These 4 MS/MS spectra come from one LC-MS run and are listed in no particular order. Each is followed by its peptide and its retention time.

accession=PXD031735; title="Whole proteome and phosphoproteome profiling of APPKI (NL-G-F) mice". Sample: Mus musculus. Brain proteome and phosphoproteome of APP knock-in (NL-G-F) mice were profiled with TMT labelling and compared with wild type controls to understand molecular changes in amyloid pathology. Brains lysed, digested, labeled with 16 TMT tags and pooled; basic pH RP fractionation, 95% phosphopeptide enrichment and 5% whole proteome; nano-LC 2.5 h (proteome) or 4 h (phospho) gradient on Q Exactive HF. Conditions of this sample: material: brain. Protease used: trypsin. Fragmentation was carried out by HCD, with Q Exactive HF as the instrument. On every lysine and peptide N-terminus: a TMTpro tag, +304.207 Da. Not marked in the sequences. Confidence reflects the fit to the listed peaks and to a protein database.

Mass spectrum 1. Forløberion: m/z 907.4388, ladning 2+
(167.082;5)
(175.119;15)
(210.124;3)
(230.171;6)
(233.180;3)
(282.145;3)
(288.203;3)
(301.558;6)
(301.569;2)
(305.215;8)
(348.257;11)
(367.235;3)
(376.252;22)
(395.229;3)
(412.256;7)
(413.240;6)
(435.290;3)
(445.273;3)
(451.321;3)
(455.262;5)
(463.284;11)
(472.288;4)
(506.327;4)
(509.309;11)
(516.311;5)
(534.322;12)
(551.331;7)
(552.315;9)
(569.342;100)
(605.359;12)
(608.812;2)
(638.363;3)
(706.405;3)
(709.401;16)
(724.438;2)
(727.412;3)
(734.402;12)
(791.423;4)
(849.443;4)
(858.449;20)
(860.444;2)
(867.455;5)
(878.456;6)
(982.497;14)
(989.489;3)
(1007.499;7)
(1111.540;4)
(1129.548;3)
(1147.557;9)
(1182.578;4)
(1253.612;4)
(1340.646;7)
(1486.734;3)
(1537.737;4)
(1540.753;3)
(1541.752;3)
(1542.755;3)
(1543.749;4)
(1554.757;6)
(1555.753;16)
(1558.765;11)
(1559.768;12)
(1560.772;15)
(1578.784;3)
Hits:
- ASAAEGSEAS(+79.97)PPSLR [99%]
Fragment ions:
175.119	y1
282.145	internal PPS
288.203	y2
305.215	cleaved tag
348.257	a1
376.252	b1
395.229	internal PPSL
435.290	a2
445.273	b2-H2O
455.262	y4-NH3
463.284	b2
472.288	y4
506.327	a3
516.311	b3-H2O
534.322	b3
551.331	y5-H2O
552.315	y5-NH3
569.342	y5
605.359	b4
638.363	y6-H3PO4
706.405	a5
709.401	y7-H3PO4
734.402	b5
791.423	b6
858.449	p-H3PO4++
860.444	b7-H2O
878.456	b7
982.497	y10-H3PO4
989.489	b8-H2O
1007.499	b8
1111.540	y11-H3PO4
1147.557	b10-H3PO4
1182.578	y12-H3PO4
1253.612	y13-H3PO4
1340.646	y14-H3PO4
Eluted at 36.7 min

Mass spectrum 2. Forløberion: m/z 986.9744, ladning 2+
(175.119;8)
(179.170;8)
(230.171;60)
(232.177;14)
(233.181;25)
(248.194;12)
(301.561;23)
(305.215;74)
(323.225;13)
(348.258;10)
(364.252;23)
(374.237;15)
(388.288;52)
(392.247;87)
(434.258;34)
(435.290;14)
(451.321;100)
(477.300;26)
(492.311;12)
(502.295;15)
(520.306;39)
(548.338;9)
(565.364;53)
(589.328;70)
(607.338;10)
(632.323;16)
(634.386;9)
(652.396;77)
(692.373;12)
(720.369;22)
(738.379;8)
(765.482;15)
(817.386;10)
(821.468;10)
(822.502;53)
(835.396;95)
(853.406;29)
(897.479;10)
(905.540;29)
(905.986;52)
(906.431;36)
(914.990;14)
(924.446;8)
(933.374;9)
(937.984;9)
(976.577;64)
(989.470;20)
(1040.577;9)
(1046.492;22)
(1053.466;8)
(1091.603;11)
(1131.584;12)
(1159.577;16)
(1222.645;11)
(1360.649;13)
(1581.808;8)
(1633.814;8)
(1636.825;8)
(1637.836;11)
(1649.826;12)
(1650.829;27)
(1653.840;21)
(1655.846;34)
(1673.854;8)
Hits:
- SQS(+79.97)MDAM(+15.99)GLSNK [99%]
Fragment ions:
305.215	cleaved tag
364.252	a1
392.247	b1
451.321	y1
492.311	a2
502.295	b2-H2O
520.306	b2
548.338	y2-NH3
565.364	y2
589.328	b3-H3PO4
634.386	y3-H2O
652.396	y3
720.369	b4-H3PO4
765.482	y4
822.502	y5
835.396	b5-H3PO4
905.540	y6-CH4SO
906.431	b6-H3PO4
933.374	b5
937.984	p-H3PO4++
976.577	y7-CH4SO
1040.577	y7
1053.466	b7-H3PO4
1091.603	y8-CH4SO
1222.645	y9-CH4SO
Eluted at 47.0 min

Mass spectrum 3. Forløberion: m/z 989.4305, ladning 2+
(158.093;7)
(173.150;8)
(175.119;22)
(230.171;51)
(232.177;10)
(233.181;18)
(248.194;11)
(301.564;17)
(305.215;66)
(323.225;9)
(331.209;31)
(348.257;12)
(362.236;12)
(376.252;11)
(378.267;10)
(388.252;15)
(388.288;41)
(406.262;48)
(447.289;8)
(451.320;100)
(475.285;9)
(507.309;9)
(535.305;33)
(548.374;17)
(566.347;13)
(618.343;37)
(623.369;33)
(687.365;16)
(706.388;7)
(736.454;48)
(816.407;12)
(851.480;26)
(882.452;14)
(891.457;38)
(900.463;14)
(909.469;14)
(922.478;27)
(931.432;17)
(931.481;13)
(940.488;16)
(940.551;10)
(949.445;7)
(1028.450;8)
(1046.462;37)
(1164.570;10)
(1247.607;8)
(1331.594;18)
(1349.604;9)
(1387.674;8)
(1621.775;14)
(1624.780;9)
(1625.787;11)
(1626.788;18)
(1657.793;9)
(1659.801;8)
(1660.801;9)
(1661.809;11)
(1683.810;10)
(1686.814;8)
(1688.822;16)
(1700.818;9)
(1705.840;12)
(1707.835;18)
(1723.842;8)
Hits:
- TET(+79.97)S(+79.97)EDDLGDK [99%]
Fragment ions:
305.215	cleaved tag
378.267	a1
406.262	b1
451.320	y1
507.309	a2
535.305	b2
566.347	y2
618.343	b3-H3PO4
623.369	y3
736.454	y4
851.480	y5
1164.570	y8-H3PO4
Eluted at 47.2 min

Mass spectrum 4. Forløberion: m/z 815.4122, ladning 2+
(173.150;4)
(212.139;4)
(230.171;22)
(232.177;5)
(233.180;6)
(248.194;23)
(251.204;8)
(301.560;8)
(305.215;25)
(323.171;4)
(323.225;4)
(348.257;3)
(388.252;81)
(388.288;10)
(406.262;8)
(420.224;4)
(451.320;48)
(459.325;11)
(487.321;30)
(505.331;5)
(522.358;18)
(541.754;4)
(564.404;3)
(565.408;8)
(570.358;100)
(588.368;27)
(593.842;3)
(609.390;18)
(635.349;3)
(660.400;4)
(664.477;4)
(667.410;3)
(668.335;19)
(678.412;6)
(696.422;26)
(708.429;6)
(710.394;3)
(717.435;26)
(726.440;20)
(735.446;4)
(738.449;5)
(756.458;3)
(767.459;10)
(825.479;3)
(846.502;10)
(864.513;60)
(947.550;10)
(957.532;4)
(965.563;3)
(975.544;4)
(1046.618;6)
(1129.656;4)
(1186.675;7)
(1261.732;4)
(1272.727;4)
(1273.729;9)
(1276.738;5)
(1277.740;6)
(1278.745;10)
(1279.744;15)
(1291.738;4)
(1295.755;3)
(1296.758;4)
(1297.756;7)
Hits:
- T(+79.97)VT(+79.97)PASSAK [99%]
Fragment ions:
305.215	cleaved tag
451.320	y1
487.321	b2-H3PO4
505.331	y2-NH3
522.358	y2
609.390	y3
668.335	b3-H3PO4
678.412	y4-H2O
696.422	y4
767.459	y5
846.502	y6-H2O
864.513	y6
947.550	y7-H3PO4
1046.618	y8-H3PO4
Eluted at 30.2 min